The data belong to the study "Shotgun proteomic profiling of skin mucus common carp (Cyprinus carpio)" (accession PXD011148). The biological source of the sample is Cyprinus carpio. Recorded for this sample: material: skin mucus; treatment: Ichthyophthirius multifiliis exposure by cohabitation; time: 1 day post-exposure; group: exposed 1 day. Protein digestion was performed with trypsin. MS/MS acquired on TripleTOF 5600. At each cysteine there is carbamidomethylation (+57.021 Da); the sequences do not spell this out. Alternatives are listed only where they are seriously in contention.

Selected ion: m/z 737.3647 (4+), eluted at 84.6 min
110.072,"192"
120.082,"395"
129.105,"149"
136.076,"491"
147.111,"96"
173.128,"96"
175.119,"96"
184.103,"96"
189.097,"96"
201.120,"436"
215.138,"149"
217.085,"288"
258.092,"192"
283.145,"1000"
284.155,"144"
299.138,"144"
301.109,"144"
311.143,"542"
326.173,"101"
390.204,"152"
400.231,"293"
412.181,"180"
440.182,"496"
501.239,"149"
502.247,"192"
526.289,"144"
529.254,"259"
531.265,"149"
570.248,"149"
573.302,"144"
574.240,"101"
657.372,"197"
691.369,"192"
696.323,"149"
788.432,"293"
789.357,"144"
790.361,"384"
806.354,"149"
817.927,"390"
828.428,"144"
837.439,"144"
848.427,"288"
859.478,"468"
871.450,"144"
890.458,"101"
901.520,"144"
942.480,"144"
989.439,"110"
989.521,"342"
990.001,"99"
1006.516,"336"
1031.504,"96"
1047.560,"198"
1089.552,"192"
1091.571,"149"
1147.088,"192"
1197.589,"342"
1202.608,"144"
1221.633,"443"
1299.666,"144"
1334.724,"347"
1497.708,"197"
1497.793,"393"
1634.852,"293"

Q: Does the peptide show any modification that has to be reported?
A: No modification to report.

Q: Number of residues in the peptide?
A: 24 residues.

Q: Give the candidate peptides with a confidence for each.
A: YFEITDEAPFVHYLNTFTTKEPQR - 99%

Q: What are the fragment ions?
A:
* 283.15 = a2
* 311.14 = b2
* 440.18 = b3
* 136.08 = immonium Y
* 859.48 = y7
* 1221.63 = y10
* 120.08 = immonium F
* 1497.79 = y12
* 817.93 = y13^2+
* 1334.72 = y11
* 989.52 = y16^2+
* 1197.59 = y20^2+
* 1006.52 = y8
* 400.23 = y3
* 1634.85 = y13
* 217.09 = internal TD
* 657.37 = y5
* 110.07 = immonium H
* 1089.55 = y18^2+
* 1147.09 = y19^2+
* 412.18 = a3
* 390.20 = internal FEI
* 175.12 = y1

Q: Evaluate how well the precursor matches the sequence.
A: The theoretical m/z is 737.3632, which gives an error of +2.1 ppm.

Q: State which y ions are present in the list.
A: y1, y3, y5, y7, y8, y10, y11, y12, y13, y16, y18, y19 and y20.

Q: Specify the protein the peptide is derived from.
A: Coronin (A0A8C2ACF5), residues 1189 to 1212; number of other genes with the same peptide: 32.